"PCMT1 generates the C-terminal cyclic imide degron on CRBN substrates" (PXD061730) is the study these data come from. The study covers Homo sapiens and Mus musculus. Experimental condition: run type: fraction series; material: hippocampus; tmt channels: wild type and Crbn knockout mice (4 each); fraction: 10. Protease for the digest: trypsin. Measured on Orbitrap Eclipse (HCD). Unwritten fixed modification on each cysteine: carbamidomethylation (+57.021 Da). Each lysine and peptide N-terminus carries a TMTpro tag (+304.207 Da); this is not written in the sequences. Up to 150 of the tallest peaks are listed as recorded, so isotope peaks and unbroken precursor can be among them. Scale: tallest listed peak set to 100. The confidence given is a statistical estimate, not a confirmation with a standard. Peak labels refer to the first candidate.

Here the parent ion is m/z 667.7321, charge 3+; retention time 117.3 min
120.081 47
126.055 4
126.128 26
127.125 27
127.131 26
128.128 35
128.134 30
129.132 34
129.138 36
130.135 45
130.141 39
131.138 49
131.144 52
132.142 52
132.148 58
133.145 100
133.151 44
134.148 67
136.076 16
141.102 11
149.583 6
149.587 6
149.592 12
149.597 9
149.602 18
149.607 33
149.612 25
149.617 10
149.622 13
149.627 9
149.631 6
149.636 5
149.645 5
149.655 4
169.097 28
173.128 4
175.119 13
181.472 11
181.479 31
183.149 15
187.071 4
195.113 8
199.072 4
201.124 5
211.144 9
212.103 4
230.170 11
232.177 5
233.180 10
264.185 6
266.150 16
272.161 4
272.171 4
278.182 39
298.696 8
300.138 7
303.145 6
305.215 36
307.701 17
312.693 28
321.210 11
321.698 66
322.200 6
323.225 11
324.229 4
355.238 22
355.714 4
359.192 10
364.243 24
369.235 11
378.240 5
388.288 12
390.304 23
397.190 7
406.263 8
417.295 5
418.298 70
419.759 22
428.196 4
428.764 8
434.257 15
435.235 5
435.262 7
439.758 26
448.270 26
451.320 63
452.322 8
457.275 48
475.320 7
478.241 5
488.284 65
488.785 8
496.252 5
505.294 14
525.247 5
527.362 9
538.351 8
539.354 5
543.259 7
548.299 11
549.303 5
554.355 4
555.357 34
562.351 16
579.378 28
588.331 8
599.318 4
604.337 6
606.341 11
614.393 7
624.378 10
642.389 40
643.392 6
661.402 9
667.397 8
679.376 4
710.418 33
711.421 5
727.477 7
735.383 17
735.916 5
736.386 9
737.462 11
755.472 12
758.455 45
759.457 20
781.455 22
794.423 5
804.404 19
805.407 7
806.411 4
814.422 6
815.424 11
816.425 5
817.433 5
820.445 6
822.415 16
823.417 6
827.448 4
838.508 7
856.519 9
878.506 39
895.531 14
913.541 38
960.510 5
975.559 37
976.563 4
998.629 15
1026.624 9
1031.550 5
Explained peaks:
y1+ 451.320
y2+ 579.378
y3+ 710.418
y3++ 355.714
y4+ 781.455
y5+ 878.506
y5++ 439.758
y6+ 975.559
y6++ 488.284
b1+ 418.298
b2+ 555.357
b2++ 278.182
b3+ 642.389
b3++ 321.698
b4+ 755.472
b4++ 378.240
b5+ 856.519
b5++ 428.764
b6+ 913.541
b6++ 457.275
b7+ 1026.624
b3-H2O+ 624.378
b3-H2O++ 312.693
b4-H2O+ 737.462
b4-H2O++ 369.235
b5-H2O+ 838.508
b5-H2O++ 419.759
b6-H2O+ 895.531
b6-H2O++ 448.270
a1+ 390.304
a2+ 527.362
a3+ 614.393
a4+ 727.477
a7+ 998.629
PA-CO internal 141.102
PA internal 169.097
SI-CO internal 173.128
LP-CO internal 183.149
PP internal 195.113
SI internal 201.124
LP internal 211.144
PPA internal 266.150
ITG internal 272.161
PAM internal 300.138
SITG internal 359.192
PPAM internal 397.190
PAMQ internal 428.196
PPAMQ internal 525.247
intact tag 305.215
tag reporter 126.128
tag reporter 127.125
tag reporter 127.131
tag reporter 128.128
tag reporter 128.134
tag reporter 129.132
tag reporter 129.138
tag reporter 130.135
tag reporter 130.141
tag reporter 131.138
tag reporter 131.144
tag reporter 132.142
tag reporter 132.148
tag reporter 133.145
tag reporter 133.151
tag reporter 134.148
b3++ isotope 322.200
y1+ isotope 452.322
y6++ isotope 488.785
b3+ isotope 643.392
y3+ isotope 711.421
y6+ isotope 976.563
First choice: IHSITGLPPAMQK
Assignment confidence: very high, 99%
Close rivals: -
Molecular formula: C78[13C]14H155N19[15N]4O23S
Mass error: +0.3 ppm
Explained intensity: 69%
Bond coverage: 12 of 12
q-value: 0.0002
Measured neutral mass: 2000.174 Da